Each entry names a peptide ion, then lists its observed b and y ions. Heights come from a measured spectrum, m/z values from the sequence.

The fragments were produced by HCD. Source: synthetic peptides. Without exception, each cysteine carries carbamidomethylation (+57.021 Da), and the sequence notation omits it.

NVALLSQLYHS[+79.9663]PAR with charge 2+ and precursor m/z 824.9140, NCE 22
175.119 48 y1
214.119 34 b2
285.156 32 b3
343.209 90 y3
398.240 64 b4
510.207 95 y4
511.324 39 b5
647.266 71 y5
682.840 52 y11^2
718.358 79 y12^2
810.329 100 y6
839.499 60 b8
923.414 39 y7
1002.562 28 b9
1138.504 86 y9
1251.588 49 y10
1306.619 54 b11

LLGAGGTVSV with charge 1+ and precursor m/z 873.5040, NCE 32
205.118 38 y2
227.175 32 b2
284.197 100 b3
304.187 17 y3
355.234 28 b4
469.277 26 b6
570.325 53 b7
647.336 25 y8
669.393 47 b8
756.425 25 b9
760.420 13 y9

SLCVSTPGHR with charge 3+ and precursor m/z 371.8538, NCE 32
156.593 1 y2^2
175.119 34 y1
201.123 14 b2
233.630 38 y4^2
284.154 4 y5^2
312.178 9 y2
361.154 9 b3
369.199 30 y3
466.252 100 y4
567.300 14 y5
654.332 92 y6
753.400 8 y7

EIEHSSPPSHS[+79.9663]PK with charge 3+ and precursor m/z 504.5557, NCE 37
147.113 26 y1
243.134 10 b2
244.166 100 y2
411.164 16 y3
415.184 34 y7^2
509.235 20 b4
548.223 14 y4
596.267 15 b5
635.255 36 y5
683.299 43 b6
732.308 67 y6
829.360 18 y7
1003.424 13 y9

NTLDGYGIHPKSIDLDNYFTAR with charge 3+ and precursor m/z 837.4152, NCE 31
175.119 20 y1
216.098 74 b2
329.182 26 b3
756.378 22 b14^2
770.394 40 y13^2
771.378 71 y6
838.923 30 y14^2
886.405 28 y7
923.976 46 y16^2
999.489 35 y8
1005.508 26 y17^2
1034.018 46 y18^2
1091.532 100 y19^2
1114.516 33 y9
1148.074 49 y20^2
1227.600 15 y10
1314.632 35 y11
1539.780 76 y13